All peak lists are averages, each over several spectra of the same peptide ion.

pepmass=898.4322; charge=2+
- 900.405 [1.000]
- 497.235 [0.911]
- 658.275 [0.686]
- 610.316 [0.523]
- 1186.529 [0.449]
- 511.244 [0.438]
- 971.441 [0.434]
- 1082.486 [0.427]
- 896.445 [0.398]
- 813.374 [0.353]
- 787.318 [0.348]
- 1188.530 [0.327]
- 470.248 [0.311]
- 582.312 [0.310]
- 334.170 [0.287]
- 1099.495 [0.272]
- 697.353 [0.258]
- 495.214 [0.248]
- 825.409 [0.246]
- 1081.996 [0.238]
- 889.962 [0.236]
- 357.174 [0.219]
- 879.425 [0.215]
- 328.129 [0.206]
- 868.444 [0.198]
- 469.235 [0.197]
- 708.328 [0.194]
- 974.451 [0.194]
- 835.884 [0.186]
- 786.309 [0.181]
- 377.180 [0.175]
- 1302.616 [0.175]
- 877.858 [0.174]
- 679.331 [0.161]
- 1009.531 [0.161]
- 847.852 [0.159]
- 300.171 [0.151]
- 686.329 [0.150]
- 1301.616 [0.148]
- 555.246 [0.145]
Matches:
#1 VAYYISQALEYC(cam)STK [very strong, 99%]
Molecular formula: C81H122N18O26S
Share of listed intensity explained: 71%
Order taken from the database: V1-A2, C12-K15
Marked peaks: 334.170 is b3 | 469.235 is a4 | 495.214 is y4 | 497.235 is b4 | 511.244 is internal AYYI | 610.316 is b5 | 658.275 is y5 | 679.331 is b6-H2O | 697.353 is b6 | 787.318 is y6 | 813.374 is y13 2+ | 825.409 is b7 | 868.444 is a8 | 879.425 is b8-NH3 | 896.445 is b8 | 900.405 is y7 | 971.441 is y8 | 1009.531 is b9 | 1082.486 is y9-NH3 | 1099.495 is y9 | 1186.529 is y10 | 1301.616 is b11 | 1302.616 is b11 iso1

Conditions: Origin (species): Zea mays. Note that fragmentation was by CID.